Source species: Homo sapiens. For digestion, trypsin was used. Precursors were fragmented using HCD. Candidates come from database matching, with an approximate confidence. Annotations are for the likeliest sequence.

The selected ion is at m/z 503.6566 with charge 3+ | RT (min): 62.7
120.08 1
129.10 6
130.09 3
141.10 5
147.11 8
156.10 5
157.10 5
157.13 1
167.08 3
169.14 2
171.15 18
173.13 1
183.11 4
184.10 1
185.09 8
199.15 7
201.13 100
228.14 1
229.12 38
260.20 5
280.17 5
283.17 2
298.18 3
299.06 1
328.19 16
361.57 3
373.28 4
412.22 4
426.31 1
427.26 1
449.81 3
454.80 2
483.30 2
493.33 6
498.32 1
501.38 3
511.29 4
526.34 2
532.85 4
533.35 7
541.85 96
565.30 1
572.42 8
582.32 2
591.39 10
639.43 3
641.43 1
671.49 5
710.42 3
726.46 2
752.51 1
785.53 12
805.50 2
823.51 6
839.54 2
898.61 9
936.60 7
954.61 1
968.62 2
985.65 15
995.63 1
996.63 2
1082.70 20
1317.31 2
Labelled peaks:
147.11  y1
260.20  y2
373.28  y3
501.38  y4
572.42  y5
671.49  y6
785.53  y7
898.61  y8
449.81  y8++
985.65  y9
493.33  y9++
1082.70  y10
541.85  y10++
591.39  y11++
229.12  b2
328.19  b3
427.26  b4
129.10  y1-H2O
130.09  y1-NH3
968.62  y9-NH3
532.85  y10-H2O++
533.35  y10-NH3++
201.13  a2
157.10  internal-PS-CO
167.08  internal-PS-H2O
171.15  internal-VV-CO
185.09  internal-PS
199.15  internal-VV
228.14  internal-LN
280.17  internal-PSL-H2O
298.18  internal-PSL
426.31  internal-AKLL
511.29  internal-PSLNV
Call: DIVVPSLNVAKLLK
Match probability: 99%
Chemical formula: C70H125N17O19
Error: +9.4 ppm
Matched intensity: 85%
Bond coverage: 12 of 13
Organism: Homo sapiens
Observed mass: 1507.948 Da